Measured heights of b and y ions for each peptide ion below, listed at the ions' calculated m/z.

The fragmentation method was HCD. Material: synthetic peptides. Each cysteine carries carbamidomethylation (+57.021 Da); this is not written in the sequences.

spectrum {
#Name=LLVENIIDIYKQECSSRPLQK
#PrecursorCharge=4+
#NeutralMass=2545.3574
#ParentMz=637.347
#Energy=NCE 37
Peak,m/z,相対強度,帰属
1,147.113,37,y1
2,227.175,100,b2
3,485.308,27,y4
4,488.256,10,y8(2+)
5,569.329,11,b5
6,616.806,12,y10(2+)
7,622.324,12,y15(3+)
8,680.854,41,y11(2+)
9,728.441,10,y6
10,762.385,60,y12(2+)
11,815.473,21,y7
12,818.927,29,y13(2+)
13,876.441,85,y14(2+)
14,932.983,97,y15(2+)
15,975.504,33,y8
16,989.525,15,y16(2+)
17,1046.546,24,y17(2+)
18,1104.547,37,y9
19,1111.068,10,y18(2+)
20,1232.605,58,y10
21,1360.700,15,y11
22,1523.763,21,y12
}

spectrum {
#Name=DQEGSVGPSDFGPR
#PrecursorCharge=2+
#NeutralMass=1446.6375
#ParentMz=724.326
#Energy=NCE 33
Peak,m/z,相対強度,帰属
1,175.119,2,y1
2,244.093,43,b2
3,272.172,3,y2
4,329.193,6,y3
5,373.135,11,b3
6,388.190,2,y7(2+)
7,416.701,1,y8(2+)
8,430.157,4,b4
9,476.262,34,y4
10,517.189,4,b5
11,591.289,3,y5
12,616.257,1,b6
13,673.279,1,b7
14,678.321,2,y6
15,775.373,32,y7
16,832.395,100,y8
17,931.463,25,y9
18,1018.495,13,y10
19,1075.517,33,y11
20,1204.559,19,y12
}

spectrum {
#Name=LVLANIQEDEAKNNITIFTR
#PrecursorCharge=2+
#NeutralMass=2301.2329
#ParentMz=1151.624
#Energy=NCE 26
Peak,m/z,相対強度,帰属
1,175.119,16,y1
2,213.160,16,b2
3,276.167,16,y2
4,326.244,22,b3
5,397.281,13,b4
6,423.235,85,y3
7,511.324,28,b5
8,536.319,18,y4
9,624.408,36,b6
10,637.367,62,y5
11,750.451,5,y6
12,752.466,12,b7
13,839.923,5,y14(2+)
14,864.494,24,y7
15,881.509,17,b8
16,896.465,21,y15(2+)
17,953.487,41,y16(2+)
18,978.537,68,y8
19,989.005,84,y17(2+)
20,996.536,28,b9
21,1045.547,100,y18(2+)
22,1095.082,7,y19(2+)
23,1106.632,34,y9
24,1125.579,22,b10
25,1177.669,33,y10
26,1196.616,17,b11
27,1306.711,33,y11
28,1324.711,4,b12
29,1421.738,31,y12
30,1550.781,20,y13
31,1665.881,7,b15
32,1678.839,30,y14
}

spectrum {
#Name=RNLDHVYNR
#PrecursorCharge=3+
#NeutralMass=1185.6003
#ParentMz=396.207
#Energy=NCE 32
Peak,m/z,相対強度,帰属
1,175.119,74,y1
2,271.151,11,b2
3,289.162,12,y2
4,318.664,34,b5(2+)
5,344.680,7,y5(2+)
6,384.235,8,b3
7,452.225,82,y3
8,499.262,100,b4
9,551.294,53,y4
10,636.321,28,b5
}

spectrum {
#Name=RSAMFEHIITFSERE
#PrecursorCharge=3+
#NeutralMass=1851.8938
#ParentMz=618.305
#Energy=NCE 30
Peak,m/z,相対強度,帰属
1,148.060,7,y1
2,304.162,3,y2
3,334.156,4,y5(2+)
4,430.198,100,b7(2+)
5,433.204,2,y3
6,446.218,3,b4
7,486.740,27,b8(2+)
8,520.236,5,y4
9,543.282,8,b9(2+)
10,566.293,5,y9(2+)
11,593.286,5,b5
12,593.805,3,b10(2+)
13,667.305,11,y5
14,722.329,35,b6
15,768.352,37,y6
16,853.428,4,b14(2+)
17,859.388,17,b7
18,881.436,51,y7
19,972.472,1,b8
20,994.520,12,y8
}

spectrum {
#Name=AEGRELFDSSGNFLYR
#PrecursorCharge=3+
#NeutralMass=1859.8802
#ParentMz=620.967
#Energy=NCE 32
Peak,m/z,相対強度,帰属
1,175.119,82,y1
2,201.087,38,b2
3,338.182,53,y2
4,451.266,62,y3
5,459.719,12,b8(2+)
6,543.252,13,b5
7,598.335,49,y4
8,656.336,62,b6
9,712.378,40,y5
10,769.399,100,y6
11,803.405,44,b7
12,830.908,31,y14(2+)
13,856.431,45,y7
14,918.432,43,b8
15,943.463,41,y8
16,1058.490,30,y9
}

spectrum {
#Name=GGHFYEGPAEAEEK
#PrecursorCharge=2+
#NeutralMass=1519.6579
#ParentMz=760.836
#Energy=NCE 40
Peak,m/z,相対強度,帰属
1,147.113,14,y1
2,252.109,100,b3
3,276.155,13,y2
4,387.187,14,y7(2+)
5,399.178,24,b4
6,405.198,5,y3
7,423.182,2,b8(2+)
8,458.701,3,b9(2+)
9,476.235,20,y4
10,480.219,1,y9(2+)
11,523.222,2,b10(2+)
12,562.241,10,b5
13,605.278,8,y5
14,691.283,6,b6
15,748.305,6,b7
16,773.368,8,y7
17,830.389,14,y8
18,916.395,4,b9
19,959.432,4,y9
20,1045.437,2,b10
21,1116.474,2,b11
22,1122.495,7,y10
23,1269.563,3,y11
}